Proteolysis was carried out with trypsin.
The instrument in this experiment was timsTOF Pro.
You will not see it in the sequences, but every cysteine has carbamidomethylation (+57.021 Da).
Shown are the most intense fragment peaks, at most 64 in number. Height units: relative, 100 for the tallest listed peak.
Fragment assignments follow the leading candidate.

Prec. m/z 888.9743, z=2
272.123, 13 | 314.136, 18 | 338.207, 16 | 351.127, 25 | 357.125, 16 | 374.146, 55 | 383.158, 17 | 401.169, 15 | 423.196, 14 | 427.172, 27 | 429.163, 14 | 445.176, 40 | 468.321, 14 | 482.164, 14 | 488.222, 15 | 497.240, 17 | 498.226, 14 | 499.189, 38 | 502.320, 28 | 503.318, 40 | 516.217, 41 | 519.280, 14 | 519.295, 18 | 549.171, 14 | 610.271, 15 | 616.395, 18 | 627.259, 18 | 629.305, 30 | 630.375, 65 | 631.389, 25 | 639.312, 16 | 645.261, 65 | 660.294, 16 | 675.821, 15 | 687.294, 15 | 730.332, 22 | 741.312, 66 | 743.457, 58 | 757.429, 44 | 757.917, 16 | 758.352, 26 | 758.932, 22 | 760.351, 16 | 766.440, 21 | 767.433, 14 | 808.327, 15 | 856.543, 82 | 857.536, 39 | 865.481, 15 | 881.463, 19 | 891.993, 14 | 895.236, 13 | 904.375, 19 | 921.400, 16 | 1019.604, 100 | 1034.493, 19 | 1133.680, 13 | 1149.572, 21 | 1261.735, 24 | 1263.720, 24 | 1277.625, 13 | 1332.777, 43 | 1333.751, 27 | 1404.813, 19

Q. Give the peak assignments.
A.
502.320: y(4)
630.375: y(5)
743.457: y(6)
856.543: y(7)
1019.604: y(8)
1261.735: y(10)
1332.777: y(11)
766.440: y(13)++
374.146: b(3)
445.176: b(4)
516.217: b(5)
645.261: b(6)
758.352: b(7)
921.400: b(8)
1034.493: b(9)
757.429: y(13)-H2O++
757.917: y(13)-NH3++
357.125: b(3)-NH3
427.172: b(4)-H2O
499.189: b(5)-NH3
627.259: b(6)-H2O
741.312: b(7)-NH3
904.375: b(8)-NH3
488.222: a(5)
272.123: internal AAE
503.318: internal LYLI
519.280: internal ELYL

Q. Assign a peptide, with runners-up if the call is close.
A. {"MNQAAELYLIQIIEK": 0.99}